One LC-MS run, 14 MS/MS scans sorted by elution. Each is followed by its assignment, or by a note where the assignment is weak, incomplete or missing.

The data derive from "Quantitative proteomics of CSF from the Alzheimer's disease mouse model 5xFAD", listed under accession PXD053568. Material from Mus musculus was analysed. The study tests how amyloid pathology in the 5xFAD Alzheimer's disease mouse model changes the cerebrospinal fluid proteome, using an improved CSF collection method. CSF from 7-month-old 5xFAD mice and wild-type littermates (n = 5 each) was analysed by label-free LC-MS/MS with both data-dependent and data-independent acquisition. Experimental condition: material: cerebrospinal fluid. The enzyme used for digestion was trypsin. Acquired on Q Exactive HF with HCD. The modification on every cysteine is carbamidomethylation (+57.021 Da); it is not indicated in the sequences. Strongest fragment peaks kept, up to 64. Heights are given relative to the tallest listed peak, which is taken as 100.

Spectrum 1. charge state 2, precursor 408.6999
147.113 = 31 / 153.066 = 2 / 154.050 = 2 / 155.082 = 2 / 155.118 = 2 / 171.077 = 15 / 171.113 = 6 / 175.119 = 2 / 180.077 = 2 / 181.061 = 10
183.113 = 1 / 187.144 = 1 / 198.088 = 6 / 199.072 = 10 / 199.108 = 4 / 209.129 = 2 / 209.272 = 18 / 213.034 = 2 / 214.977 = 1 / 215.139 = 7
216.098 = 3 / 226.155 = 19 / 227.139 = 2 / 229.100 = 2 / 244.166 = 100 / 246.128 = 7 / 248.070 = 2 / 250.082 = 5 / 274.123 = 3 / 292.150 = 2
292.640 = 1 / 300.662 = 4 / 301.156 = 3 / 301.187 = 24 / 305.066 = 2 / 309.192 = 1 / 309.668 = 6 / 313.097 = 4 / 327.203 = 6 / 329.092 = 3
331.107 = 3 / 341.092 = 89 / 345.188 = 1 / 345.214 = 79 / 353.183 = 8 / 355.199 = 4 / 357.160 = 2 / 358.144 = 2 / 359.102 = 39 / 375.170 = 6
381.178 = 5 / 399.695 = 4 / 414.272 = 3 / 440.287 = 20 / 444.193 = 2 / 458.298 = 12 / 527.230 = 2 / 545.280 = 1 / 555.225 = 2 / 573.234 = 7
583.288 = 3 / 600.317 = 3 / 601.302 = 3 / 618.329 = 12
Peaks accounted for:
- y_1, 147.113
- a_2, 171.077
- internal-TP-CO, 171.113
- b_2-H2O, 181.061
- internal-LT-CO, 187.144
- b_2, 199.072
- internal-TP, 199.108
- internal-LT, 215.139
- y_2-H2O, 226.155
- y_2-NH3, 227.139
- y_2, 244.166
- internal-CL-CO, 246.128
- internal-SC, 248.070
- internal-CL, 274.123
- y_5-H2O 2+, 300.662
- y_5-NH3 2+, 301.156
- y_5 2+, 309.668
- y_3-H2O, 327.203
- a_3, 331.107
- b_3-H2O, 341.092
- y_3, 345.214
- y_6 2+, 353.183
- internal-CLT-H2O, 357.160
- b_3, 359.102
- internal-CLT, 375.170
- precursor-H2O 2+, 399.695
- y_4-H2O, 440.287
- y_4, 458.298
- b_5-H2O, 555.225
- b_5, 573.234
- y_5-H2O, 600.317
- y_5-NH3, 601.302
- y_5, 618.329
Ranked matches:
  E(-h2o)SCLTPK 65%
  ES(-h2o)CLTPK 20%
From protein: Albumin (Alb, P07724)
Observed mass: 815.385 Da

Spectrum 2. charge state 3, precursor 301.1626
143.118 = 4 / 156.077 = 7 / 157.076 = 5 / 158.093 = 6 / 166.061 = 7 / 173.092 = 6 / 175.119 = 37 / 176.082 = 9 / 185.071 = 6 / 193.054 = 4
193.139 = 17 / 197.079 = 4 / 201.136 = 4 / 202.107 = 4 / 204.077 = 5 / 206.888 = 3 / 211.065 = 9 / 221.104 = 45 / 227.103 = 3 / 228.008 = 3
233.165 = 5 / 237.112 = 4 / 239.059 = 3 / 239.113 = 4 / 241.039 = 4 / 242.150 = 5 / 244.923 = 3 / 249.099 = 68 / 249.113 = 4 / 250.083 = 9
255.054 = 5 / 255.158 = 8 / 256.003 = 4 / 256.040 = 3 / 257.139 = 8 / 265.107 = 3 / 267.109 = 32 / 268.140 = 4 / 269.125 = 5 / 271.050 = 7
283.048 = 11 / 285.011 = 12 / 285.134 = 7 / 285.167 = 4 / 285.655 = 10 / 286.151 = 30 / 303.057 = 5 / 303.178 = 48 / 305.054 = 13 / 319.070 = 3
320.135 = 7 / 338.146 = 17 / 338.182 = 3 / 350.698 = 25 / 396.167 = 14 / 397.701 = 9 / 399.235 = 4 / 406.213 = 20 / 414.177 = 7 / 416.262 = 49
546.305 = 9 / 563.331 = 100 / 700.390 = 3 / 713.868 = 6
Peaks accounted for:
- y_1-NH3, 158.093
- a_2, 173.092
- y_1, 175.119
- internal-EH-CO, 239.113
- internal-LQ, 242.150
- internal-EH-H2O, 249.099
- internal-HF-CO, 257.139
- internal-EH, 267.109
- internal-HF, 285.134
- y_2-H2O, 285.167
- y_2-NH3, 286.151
- y_2, 303.178
- b_3-H2O, 320.135
- b_3, 338.146
- y_5 2+, 350.698
- internal-EHF-H2O, 396.167
- y_3-NH3, 399.235
- y_6-H2O 2+, 406.213
- internal-EHF, 414.177
- y_3, 416.262
- y_4-NH3, 546.305
- y_4, 563.331
- y_5, 700.390
Ranked matches:
  AEHFLQR with an M+1 precursor 99%
From protein: Exostosin-like 2 (Extl2, Q9ES89)
Observed mass: 900.466 Da (M+1 peak)
Residues the ladder does not order: A1-E2

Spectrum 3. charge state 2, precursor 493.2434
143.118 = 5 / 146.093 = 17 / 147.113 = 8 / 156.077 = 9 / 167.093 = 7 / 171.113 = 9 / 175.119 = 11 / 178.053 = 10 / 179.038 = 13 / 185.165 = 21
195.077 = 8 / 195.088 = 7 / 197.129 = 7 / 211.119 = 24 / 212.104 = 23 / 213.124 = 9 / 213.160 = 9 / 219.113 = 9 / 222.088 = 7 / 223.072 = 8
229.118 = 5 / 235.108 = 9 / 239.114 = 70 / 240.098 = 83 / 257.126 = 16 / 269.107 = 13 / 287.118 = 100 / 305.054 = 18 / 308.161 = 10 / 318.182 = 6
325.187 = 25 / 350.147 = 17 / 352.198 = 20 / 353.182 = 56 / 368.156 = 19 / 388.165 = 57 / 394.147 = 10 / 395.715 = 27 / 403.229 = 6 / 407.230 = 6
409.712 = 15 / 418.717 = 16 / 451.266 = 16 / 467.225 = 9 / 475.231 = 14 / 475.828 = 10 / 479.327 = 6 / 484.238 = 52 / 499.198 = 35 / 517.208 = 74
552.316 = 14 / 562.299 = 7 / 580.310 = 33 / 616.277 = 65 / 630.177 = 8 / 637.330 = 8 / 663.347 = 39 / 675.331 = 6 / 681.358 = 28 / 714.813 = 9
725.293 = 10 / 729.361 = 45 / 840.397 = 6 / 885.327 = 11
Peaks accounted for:
- internal-LV-CO, 185.165
- internal-LV, 213.160
- internal-VE, 229.118
- b_2-H2O, 239.114
- b_2-NH3, 240.098
- b_2, 257.126
- y_2-H2O, 269.107
- y_2, 287.118
- internal-ETH-H2O, 350.147
- b_3-H2O, 352.198
- b_3-NH3, 353.182
- internal-ETH, 368.156
- y_3, 388.165
- b_7-H2O 2+, 409.712
- b_7 2+, 418.717
- b_4-H2O, 451.266
- internal-VETH, 467.225
- precursor-H2O 2+, 484.238
- y_4-H2O, 499.198
- y_4, 517.208
- b_5-H2O, 580.310
- y_5, 616.277
- b_6-H2O, 681.358
- y_6, 729.361
- y_7-NH3, 840.397
Ranked matches:
  QQLVETHM 99%
From protein: Amyloid-beta precursor protein (App, P12023)
Observed mass: 984.472 Da
Residues the ladder does not order: none

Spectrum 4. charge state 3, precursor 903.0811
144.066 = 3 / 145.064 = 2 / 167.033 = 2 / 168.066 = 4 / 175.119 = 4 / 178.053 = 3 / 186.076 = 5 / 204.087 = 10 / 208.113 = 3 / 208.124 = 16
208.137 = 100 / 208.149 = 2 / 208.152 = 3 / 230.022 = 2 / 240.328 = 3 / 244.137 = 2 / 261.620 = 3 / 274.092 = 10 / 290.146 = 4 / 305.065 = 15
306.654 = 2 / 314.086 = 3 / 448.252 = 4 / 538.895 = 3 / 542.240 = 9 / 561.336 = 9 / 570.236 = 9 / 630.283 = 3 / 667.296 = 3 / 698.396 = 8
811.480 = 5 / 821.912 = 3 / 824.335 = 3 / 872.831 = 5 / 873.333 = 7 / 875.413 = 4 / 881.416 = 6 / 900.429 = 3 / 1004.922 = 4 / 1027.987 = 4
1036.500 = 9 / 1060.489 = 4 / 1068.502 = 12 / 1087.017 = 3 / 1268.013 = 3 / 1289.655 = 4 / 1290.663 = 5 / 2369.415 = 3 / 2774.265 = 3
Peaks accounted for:
- y_1, 175.119
- y_4, 448.252
- a_5, 542.240
- y_5, 561.336
- b_5, 570.236
- y_6, 698.396
- y_7, 811.480
- y_18-CH4SO 2+, 1036.500
- y_18 2+, 1068.502
- y_11, 1289.655
- y_11 13C, 1290.663
Ranked matches:
  TMEAHPYSTM(ox)HNSNNYLHLSVSR with an M+2 precursor 85%
From protein: Complement C3 (C3, P01027)
Observed mass: 2706.221 Da (M+2 peak)
Residues the ladder does not order: T1-H5, P6-N12, S13-Y16, S20-S22

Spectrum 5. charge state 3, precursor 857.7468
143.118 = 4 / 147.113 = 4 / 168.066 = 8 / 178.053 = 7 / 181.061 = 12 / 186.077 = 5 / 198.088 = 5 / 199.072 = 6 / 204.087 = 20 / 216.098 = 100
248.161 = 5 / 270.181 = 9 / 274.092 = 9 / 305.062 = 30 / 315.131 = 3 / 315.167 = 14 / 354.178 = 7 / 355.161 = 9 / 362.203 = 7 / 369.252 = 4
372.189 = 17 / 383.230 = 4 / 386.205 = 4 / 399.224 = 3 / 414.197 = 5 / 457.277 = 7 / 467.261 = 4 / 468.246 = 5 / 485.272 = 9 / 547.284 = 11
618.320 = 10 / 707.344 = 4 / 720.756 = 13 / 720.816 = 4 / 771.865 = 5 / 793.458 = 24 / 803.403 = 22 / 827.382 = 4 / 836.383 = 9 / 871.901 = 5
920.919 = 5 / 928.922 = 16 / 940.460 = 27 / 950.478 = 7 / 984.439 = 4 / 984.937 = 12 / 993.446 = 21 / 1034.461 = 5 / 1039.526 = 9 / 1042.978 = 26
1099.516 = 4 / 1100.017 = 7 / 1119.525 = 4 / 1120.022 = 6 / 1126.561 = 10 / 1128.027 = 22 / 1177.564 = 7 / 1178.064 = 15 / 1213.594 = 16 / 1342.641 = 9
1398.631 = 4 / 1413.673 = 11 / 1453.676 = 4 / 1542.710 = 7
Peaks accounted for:
- y_1, 147.113
- b_2-H2O, 198.088
- b_2-NH3, 199.072
- b_2, 216.098
- y_2, 248.161
- internal-VGI, 270.181
- internal-ENA, 315.131
- b_3, 315.167
- b_4-H2O, 354.178
- b_4-NH3, 355.161
- y_3, 362.203
- internal-VGIV, 369.252
- b_4, 372.189
- internal-GIVE, 399.224
- internal-VENA, 414.197
- a_5, 457.277
- b_5-H2O, 467.261
- b_5-NH3, 468.246
- b_5, 485.272
- y_5, 547.284
- y_6, 618.320
- y_14 2+, 707.344
- y_15 2+, 771.865
- y_8, 803.403
- y_16-H2O 2+, 827.382
- y_16 2+, 836.383
- y_17 2+, 871.901
- y_18 2+, 928.922
- y_9, 940.460
- y_19-H2O 2+, 984.439
- y_19-NH3 2+, 984.937
- y_19 2+, 993.446
- y_20-NH3 2+, 1034.461
- y_10, 1039.526
- y_20 2+, 1042.978
- y_21 2+, 1099.516
- y_21 2+ 13C, 1100.017
- y_22-NH3 2+, 1119.525
- y_22-NH3 2+ 13C, 1120.022
- y_11, 1126.561
- y_22 2+, 1128.027
- y_23 2+, 1177.564
- y_23 2+ 13C, 1178.064
- y_12, 1213.594
- y_13, 1342.641
- y_14, 1413.673
- y_15, 1542.710
Ranked matches:
  SQVGIVENAEEAESSVHGQAGQNTK with an M+2 precursor 99%
From protein: Dentin sialophosphoprotein (Dspp, P97399)
Observed mass: 2570.219 Da (M+2 peak)
Residues the ladder does not order: S1-Q2, G18-Q19, G21-Q22

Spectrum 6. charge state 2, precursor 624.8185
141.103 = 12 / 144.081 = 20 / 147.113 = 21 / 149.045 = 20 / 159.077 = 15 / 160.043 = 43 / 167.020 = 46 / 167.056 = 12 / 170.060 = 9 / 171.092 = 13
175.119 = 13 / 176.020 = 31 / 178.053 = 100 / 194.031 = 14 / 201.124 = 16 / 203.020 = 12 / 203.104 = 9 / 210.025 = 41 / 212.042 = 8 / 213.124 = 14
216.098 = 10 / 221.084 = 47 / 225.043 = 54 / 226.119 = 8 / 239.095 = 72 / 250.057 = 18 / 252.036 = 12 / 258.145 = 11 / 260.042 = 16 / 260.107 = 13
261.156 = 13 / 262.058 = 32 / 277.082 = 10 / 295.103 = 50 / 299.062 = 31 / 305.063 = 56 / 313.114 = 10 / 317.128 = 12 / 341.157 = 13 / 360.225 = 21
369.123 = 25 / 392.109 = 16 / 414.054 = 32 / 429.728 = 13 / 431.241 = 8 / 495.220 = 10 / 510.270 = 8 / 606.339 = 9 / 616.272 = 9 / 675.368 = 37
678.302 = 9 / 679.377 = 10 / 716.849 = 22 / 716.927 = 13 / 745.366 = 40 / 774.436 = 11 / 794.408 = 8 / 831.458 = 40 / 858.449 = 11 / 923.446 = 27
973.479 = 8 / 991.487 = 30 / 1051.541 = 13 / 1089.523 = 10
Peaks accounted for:
- y_1, 147.113
- b_2, 159.077
- b_3, 258.145
- y_3, 261.156
- y_4, 360.225
- y_7, 675.368
- y_8, 774.436
- y_9, 831.458
- y_10-H2O, 973.479
- y_10, 991.487
Ranked matches:
  SAVCGVSLDVGGK 90%
From protein: Metalloproteinase inhibitor 2 (Timp2, P25785)
Observed mass: 1247.622 Da
Residues the ladder does not order: S1-A2, S7-D9

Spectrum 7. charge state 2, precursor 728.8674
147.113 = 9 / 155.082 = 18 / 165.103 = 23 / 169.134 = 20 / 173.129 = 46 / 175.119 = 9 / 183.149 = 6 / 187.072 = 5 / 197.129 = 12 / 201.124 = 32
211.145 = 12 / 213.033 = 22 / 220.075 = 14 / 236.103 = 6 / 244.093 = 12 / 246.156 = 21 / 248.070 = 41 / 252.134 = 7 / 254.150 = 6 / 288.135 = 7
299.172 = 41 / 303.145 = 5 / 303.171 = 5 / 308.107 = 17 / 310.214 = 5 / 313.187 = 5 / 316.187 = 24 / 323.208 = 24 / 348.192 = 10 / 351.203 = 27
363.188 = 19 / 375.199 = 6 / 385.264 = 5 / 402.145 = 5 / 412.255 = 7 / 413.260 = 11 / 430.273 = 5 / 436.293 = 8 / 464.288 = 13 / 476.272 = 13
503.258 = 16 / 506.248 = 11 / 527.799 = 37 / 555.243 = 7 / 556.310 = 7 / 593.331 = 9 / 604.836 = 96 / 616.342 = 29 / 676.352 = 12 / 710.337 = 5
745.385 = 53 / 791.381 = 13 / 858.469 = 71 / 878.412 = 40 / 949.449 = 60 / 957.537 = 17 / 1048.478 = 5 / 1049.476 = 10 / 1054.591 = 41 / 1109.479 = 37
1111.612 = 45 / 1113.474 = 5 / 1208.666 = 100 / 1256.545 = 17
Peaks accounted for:
- internal-PG, 155.082
- internal-PV-CO, 169.134
- y_1, 175.119
- internal-PV, 197.129
- a_2, 220.075
- y_2, 246.156
- b_2, 248.070
- internal-PGP, 252.134
- internal-GPV, 254.150
- internal-PVL, 310.214
- internal-PGPV, 351.203
- y_3, 375.199
- b_4, 402.145
- internal-PGPVL, 464.288
- y_4, 503.258
- y_9 2+, 527.799
- y_10 2+, 556.310
- internal-PGPVLE, 593.331
- y_11 2+, 604.836
- y_5, 616.342
- y_6, 745.385
- y_7, 858.469
- y_8, 957.537
- y_9, 1054.591
- y_10, 1111.612
- y_11, 1208.666
Ranked matches:
  SCPGPVLEIQEAR with an M+1 precursor 99%
From protein: Lymphocyte activation gene 3 protein (Lag3, Q61790)
Observed mass: 1455.720 Da (M+1 peak)
Residues the ladder does not order: S1-C2

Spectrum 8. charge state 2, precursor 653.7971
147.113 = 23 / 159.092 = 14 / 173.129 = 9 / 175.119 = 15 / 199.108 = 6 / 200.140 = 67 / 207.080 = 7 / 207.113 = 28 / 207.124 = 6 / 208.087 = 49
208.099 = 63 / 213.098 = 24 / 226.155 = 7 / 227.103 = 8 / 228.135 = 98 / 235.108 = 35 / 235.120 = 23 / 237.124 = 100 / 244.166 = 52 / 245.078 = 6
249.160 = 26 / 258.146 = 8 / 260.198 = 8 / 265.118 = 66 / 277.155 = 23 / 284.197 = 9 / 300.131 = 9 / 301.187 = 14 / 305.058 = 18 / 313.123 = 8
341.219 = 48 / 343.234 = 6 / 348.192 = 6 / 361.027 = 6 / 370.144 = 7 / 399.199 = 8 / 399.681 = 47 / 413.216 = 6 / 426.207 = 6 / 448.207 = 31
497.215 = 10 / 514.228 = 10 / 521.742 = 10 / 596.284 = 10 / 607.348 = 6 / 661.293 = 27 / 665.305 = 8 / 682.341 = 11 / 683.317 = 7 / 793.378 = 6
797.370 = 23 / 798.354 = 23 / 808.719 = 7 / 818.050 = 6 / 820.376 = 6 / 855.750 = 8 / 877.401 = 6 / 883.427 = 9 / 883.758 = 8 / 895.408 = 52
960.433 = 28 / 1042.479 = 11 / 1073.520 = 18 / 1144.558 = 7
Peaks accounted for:
- y_2, 213.098
- a_2, 237.124
- b_2, 265.118
- y_3, 300.131
- y_4, 399.199
- y_7 2+, 399.681
- y_8 2+, 448.207
- internal-PHFD, 497.215
- y_5, 514.228
- y_9 2+, 521.742
- internal-PHFDV, 596.284
- y_6, 661.293
- internal-PHFDVS, 683.317
- y_7, 798.354
- y_8-H2O, 877.401
- y_8, 895.408
- y_9, 1042.479
Ranked matches:
  TYFPHFDVSHG 99%
Observed mass: 1305.580 Da
Residues the ladder does not order: T1-Y2, H10-G11

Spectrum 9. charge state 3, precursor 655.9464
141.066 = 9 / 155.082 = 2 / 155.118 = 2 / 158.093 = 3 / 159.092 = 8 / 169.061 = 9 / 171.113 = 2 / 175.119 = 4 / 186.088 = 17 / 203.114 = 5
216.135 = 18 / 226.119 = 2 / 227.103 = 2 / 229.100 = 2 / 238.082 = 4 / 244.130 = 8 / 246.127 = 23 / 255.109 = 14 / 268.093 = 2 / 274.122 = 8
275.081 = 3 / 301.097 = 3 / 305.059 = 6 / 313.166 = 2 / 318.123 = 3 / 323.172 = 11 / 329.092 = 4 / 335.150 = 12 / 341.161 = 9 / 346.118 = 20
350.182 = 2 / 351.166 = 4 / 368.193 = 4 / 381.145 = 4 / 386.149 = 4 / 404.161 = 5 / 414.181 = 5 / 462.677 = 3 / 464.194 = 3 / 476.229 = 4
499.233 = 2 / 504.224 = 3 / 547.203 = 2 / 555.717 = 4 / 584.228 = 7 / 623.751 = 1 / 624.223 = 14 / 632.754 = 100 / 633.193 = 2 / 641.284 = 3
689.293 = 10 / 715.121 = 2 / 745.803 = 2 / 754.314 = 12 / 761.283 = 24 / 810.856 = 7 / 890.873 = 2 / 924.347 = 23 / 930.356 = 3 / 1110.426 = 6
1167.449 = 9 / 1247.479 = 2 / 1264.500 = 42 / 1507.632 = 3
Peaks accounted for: no ion series assigned
Ranked matches: unknown
Observed mass: 1964.817 Da

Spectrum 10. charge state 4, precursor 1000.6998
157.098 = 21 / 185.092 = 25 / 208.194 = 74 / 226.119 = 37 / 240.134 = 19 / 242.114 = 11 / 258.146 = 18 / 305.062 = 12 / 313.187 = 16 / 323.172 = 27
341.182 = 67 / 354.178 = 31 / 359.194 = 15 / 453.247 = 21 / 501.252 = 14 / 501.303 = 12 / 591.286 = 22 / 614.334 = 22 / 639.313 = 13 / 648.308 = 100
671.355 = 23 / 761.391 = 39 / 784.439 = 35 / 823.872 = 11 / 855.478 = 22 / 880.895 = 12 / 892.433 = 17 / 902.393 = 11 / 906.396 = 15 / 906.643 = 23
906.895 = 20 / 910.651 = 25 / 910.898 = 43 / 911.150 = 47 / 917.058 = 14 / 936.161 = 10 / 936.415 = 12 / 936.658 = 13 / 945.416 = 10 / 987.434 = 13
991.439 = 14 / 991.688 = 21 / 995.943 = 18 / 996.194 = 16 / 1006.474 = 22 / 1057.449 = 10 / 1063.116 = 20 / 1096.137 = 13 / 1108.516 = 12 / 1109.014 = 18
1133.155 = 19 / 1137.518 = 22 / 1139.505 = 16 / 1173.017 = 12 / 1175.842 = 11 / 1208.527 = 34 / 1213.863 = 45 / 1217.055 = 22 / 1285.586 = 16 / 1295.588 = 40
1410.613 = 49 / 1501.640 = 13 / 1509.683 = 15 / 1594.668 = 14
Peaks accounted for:
- b_2, 157.098
- internal-PQ, 226.119
- b_3-H2O, 240.134
- b_3, 258.146
- b_4-H2O, 341.182
- internal-PQQ, 354.178
- b_4, 359.194
- internal-PQQV, 453.247
- y_7, 591.286
- internal-PQQVAD, 639.313
- y_8, 648.308
- y_9, 761.391
- y_17 2+, 823.872
- y_18 2+, 880.895
- y_10, 892.433
- y_19-H2O 2+, 936.415
- y_19 2+, 945.416
- precursor-NH3 4+, 995.943
- precursor-NH3 4+ 13C, 996.194
- y_11, 1006.474
- y_32 3+, 1063.116
- y_33 3+, 1096.137
- y_23 2+, 1108.516
- y_23 2+ 13C, 1109.014
- y_12, 1137.518
- y_36 3+, 1213.863
- b_25-H2O 2+, 1285.586
- y_14, 1295.588
- y_15, 1410.613
- y_16, 1509.683
Ranked matches:
  VGTTPQQVADSDDDHSEGGLVENHVDGTMNMLGGGSSAGR with an M+2 precursor 90%
From protein: Insulin-like growth factor-binding protein 2 (Igfbp2, P47877)
Observed mass: 3998.770 Da (M+2 peak)
Residues the ladder does not order: V1-G2, P5-Q7, A9-E17, G18-V21, G27-T28, G34-R40

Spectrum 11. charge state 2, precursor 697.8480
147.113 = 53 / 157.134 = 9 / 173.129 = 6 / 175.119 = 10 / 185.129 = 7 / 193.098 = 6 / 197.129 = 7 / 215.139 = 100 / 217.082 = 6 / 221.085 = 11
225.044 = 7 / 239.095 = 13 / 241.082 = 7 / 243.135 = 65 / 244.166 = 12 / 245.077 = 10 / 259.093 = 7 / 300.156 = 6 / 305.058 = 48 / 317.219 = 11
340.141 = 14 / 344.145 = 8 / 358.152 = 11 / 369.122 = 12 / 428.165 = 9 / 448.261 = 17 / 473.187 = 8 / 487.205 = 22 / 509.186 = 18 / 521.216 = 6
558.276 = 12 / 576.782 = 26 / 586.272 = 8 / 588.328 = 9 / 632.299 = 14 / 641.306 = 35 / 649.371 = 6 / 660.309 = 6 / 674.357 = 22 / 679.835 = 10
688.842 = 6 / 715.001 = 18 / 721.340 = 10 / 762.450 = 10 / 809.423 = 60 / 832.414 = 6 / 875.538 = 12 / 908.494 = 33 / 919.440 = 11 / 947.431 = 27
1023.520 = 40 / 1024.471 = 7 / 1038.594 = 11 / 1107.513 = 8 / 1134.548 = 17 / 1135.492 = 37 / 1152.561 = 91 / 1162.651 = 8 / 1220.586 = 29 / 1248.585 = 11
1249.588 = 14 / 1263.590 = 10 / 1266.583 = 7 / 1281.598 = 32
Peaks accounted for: no ion series assigned
Ranked matches: none found
Observed mass: 1393.681 Da

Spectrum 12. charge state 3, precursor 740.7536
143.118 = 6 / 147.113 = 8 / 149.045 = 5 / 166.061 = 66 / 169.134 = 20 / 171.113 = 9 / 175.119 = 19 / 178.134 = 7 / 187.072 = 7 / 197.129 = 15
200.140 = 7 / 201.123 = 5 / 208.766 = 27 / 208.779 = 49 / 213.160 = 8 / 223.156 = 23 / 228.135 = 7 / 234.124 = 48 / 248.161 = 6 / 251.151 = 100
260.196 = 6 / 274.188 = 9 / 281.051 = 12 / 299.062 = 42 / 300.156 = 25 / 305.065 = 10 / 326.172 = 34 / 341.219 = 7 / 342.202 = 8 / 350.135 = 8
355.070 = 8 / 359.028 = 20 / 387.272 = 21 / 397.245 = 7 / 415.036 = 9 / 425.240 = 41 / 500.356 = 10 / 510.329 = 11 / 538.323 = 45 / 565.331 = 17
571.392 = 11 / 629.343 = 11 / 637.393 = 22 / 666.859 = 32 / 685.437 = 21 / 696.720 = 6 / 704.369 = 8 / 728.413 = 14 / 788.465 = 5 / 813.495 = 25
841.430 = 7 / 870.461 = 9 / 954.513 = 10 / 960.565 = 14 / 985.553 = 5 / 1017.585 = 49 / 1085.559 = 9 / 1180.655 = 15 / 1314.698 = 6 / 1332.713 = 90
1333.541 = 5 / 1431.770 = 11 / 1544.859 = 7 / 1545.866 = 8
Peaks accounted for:
- y_1, 147.113
- a_2, 223.156
- y_2, 248.161
- b_2, 251.151
- internal-PVE, 326.172
- internal-EVL, 342.202
- internal-PVEV, 425.240
- internal-PVEVL, 538.323
- y_5, 629.343
- internal-PVEVLV, 637.393
- y_12 2+, 666.859
- y_6, 728.413
- b_7, 788.465
- y_12-H2O, 1314.698
- y_12, 1332.713
- y_13, 1431.770
- y_14, 1544.859
- y_14 13C, 1545.866
Ranked matches:
  IHPVEVLVPGAEHIVHLMTK with an M+1 precursor 90%
From protein: Neural cell adhesion molecule L1-like protein (Chl1, P70232)
Observed mass: 2219.239 Da (M+1 peak)
Residues the ladder does not order: I1-H2, P3-V6, P9-I14, H16-M18

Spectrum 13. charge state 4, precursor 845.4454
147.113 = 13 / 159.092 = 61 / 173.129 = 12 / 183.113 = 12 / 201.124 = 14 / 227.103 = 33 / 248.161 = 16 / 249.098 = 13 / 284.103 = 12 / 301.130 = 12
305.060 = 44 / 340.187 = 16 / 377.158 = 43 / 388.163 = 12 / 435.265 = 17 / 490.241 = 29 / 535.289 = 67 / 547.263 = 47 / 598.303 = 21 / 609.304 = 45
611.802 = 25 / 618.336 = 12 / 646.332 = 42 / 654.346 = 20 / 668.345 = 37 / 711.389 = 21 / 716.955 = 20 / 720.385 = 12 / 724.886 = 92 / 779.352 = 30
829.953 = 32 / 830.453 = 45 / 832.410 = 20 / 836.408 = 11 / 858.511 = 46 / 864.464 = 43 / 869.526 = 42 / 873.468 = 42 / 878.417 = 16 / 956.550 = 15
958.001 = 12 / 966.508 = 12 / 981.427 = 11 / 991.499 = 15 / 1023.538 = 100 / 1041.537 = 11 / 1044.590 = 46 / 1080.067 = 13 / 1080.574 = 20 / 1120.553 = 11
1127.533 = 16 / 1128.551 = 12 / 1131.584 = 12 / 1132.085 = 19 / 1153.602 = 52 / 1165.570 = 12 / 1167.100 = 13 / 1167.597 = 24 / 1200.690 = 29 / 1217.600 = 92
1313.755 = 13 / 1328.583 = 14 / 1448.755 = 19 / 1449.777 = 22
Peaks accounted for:
- y_1, 147.113
- immonium W, 159.092
- internal-LS-CO, 173.129
- internal-LS-H2O, 183.113
- internal-LS, 201.124
- internal-PE, 227.103
- internal-WN, 301.130
- internal-IPE, 340.187
- internal-SWN, 388.163
- internal-PLSWN, 598.303
- y_10 2+, 609.304
- b_11 2+, 611.802
- b_12 2+, 668.345
- b_19 3+, 720.385
- b_13 2+, 724.886
- y_6, 779.352
- b_15 2+, 829.953
- b_15 2+ 13C, 830.453
- b_16-H2O 2+, 864.464
- b_16 2+, 873.468
- y_7, 878.417
- b_17-NH3 2+, 958.001
- b_17 2+, 966.508
- y_8, 991.499
- b_18 2+, 1023.538
- b_19 2+, 1080.067
- b_19 2+ 13C, 1080.574
- y_9, 1120.553
- y_10-CH4SO, 1153.602
- b_10, 1165.570
- y_10, 1217.600
- b_13, 1448.755
Ranked matches:
  RDILSSNNQHGILPLSWNIPELVNM(ox)GQWK with an M+3 precursor 85%
  RDILSSNNQHGILPLSWNIPELVNMGQW(ox)K with an M+3 precursor 15%
From protein: Complement C3 (C3, P01027)
Observed mass: 3377.752 Da (M+3 peak)
Residues the ladder does not order: R1-H10, P14-L15, N24-W28

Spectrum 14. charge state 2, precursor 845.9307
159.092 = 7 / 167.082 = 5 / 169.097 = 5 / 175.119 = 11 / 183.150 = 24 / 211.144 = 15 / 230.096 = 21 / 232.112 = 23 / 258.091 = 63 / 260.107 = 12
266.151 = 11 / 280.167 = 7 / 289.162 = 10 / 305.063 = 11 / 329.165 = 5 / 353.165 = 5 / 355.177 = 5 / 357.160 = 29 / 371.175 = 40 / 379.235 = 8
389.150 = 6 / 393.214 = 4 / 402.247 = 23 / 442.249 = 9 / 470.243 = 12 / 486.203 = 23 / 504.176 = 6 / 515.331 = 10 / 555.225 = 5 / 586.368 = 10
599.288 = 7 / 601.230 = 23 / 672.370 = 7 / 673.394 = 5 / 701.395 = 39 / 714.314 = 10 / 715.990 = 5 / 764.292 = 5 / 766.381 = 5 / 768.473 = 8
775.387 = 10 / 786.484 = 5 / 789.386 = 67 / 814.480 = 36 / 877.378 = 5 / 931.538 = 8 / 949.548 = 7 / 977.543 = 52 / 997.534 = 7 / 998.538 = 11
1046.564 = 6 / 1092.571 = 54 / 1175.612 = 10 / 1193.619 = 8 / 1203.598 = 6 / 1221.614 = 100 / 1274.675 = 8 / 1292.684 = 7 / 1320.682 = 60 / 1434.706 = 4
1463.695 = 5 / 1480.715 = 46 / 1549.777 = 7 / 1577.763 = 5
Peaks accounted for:
- y_1, 175.119
- a_2, 183.150
- b_2, 211.144
- internal-PC-CO, 230.096
- internal-CV-CO, 232.112
- internal-PC, 258.091
- internal-CV, 260.107
- y_2, 289.162
- b_3-H2O, 353.165
- internal-PCV, 357.160
- b_3, 371.175
- internal-CVE, 389.150
- y_3, 402.247
- a_4, 442.249
- b_4, 470.243
- internal-PCVE, 486.203
- internal-CVED, 504.176
- y_4, 515.331
- y_5, 586.368
- b_5, 599.288
- internal-PCVED, 601.230
- y_6, 701.395
- b_6, 714.314
- internal-PCVEDY, 764.292
- y_13 2+, 789.386
- y_7, 814.480
- b_7, 877.378
- y_8, 977.543
- y_9, 1092.571
- y_10-H2O, 1203.598
- y_10, 1221.614
- y_11, 1320.682
- y_12-NH3, 1463.695
- y_12, 1480.715
- y_13, 1577.763
Ranked matches:
  LPCVEDYLS(fo)AILNR 90%
From protein: Albumin (Alb, P07724)
Observed mass: 1689.847 Da
Residues the ladder does not order: none